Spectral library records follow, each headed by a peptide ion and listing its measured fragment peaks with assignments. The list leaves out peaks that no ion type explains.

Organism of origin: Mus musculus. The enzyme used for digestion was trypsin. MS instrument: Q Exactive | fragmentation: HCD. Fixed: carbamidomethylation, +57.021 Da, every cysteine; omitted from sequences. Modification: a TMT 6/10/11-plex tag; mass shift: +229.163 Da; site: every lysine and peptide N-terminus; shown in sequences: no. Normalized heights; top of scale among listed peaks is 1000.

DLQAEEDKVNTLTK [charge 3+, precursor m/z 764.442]
230.170 = 1000 <intact tag>; 345.197 = 369 <b1+>; 376.276 = 192 <y1+>; 430.287 = 68 <a2+>;
458.282 = 114 <b2+>; 477.324 = 180 <y2+>; 586.341 = 177 <b3+>; 590.409 = 76 <y3+>;
631.417 = 255 <y7++>; 657.377 = 66 <b4+>; 691.456 = 64 <y4+>; 694.377 = 57 <b8++>;
694.879 = 74 <b8++ isotope>; 743.913 = 45 <b9++>; 758.768 = 51 <precursor-NH3+++>; 786.419 = 61 <b5+>;
800.933 = 50 <b10++>; 805.499 = 124 <y5+>; 904.567 = 52 <y6+>; 909.003 = 41 <y12-NH3++>;
915.459 = 39 <b6+>; 974.061 = 34 <y13++>; 974.564 = 49 <y13++ isotope>; 1030.491 = 153 <b7+>
Confidence: 0.99

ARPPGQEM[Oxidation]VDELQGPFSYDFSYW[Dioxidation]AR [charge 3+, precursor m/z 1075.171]
101.072 = 99 <immonium Q>; 120.081 = 373 <immonium F>; 136.076 = 220 <immonium Y>; 158.092 = 120 <y1-NH3+>;
175.119 = 415 <y1+>; 230.170 = 675 <intact tag>; 246.156 = 130 <y2+>; 269.172 = 86 <b3-NH3++>;
273.212 = 132 <a1+>; 301.208 = 168 <b1+>; 302.150 = 76 <internal GPF>; 314.150 = 104 <y4++>;
332.160 = 101 <internal PFS>; 418.750 = 123 <b6++>; 440.283 = 320 <b2-NH3+>; 447.199 = 835 <y3-NH3+>;
457.309 = 298 <b2+>; 464.225 = 114 <y3+>; 474.759 = 85 <b7-NH3++>; 483.272 = 508 <b7++>;
556.791 = 120 <b8++>; 610.253 = 90 <internal PFSYD>; 627.289 = 162 <y4+>; 663.837 = 510 <b10++>;
691.406 = 107 <b5-NH3+>; 714.317 = 292 <y5+>; 728.359 = 374 <b11++>; 819.466 = 108 <b6-NH3+>;
861.389 = 1000 <y6+>; 937.548 = 109 <a7+>; 948.509 = 81 <b7-NH3+>; 965.539 = 213 <b7+>;
976.417 = 334 <y7+>; 1139.480 = 225 <y8+>; 1226.513 = 282 <y9+>; 1262.668 = 281 <b10-CH4SO+>;
1373.577 = 81 <y10+>; 1374.581 = 84 <y10+ isotope>; 1391.714 = 131 <b11-CH4SO+>; 1470.627 = 145 <y11+>;
1471.635 = 152 <y11+ isotope>; 1527.654 = 222 <y12+>; 1528.656 = 242 <y12+ isotope>; 1638.684 = 89 <y13-NH3+>
Confidence: 0.90

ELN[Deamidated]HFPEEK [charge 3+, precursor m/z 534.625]
102.056 = 24 <immonium E>; 110.072 = 919 <immonium H>; 120.081 = 606 <immonium F>; 199.108 = 237 <internal PE-CO>;
225.099 = 41 <internal N[Deamidated]H-CO>; 227.103 = 154 <internal PE>; 230.170 = 534 <intact tag>; 253.093 = 32 <internal N[Deamidated]H>;
257.140 = 43 <internal HF-CO>; 285.135 = 41 <internal HF>; 331.218 = 108 <a1+>; 353.690 = 77 <b4-H2O++>;
356.145 = 12 <internal PEE>; 357.206 = 30 <y4-H2O++>; 359.213 = 291 <b1+>; 362.695 = 571 <b4++>;
366.177 = 25 <internal LN[Deamidated]H>; 366.210 = 184 <y4++>; 376.276 = 346 <y1+>; 444.302 = 40 <a2+>;
472.297 = 174 <b2+>; 487.309 = 81 <y2-H2O+>; 505.319 = 498 <y2+>; 569.314 = 21 <b3-H2O+>;
587.324 = 1000 <b3+>; 616.350 = 89 <y3-H2O+>; 634.361 = 363 <y3+>; 696.389 = 33 <a4+>;
706.372 = 72 <b4-H2O+>; 724.384 = 324 <b4+>; 731.414 = 510 <y4+>; 871.450 = 24 <b5+>;
878.483 = 36 <y5+>
Confidence: 0.99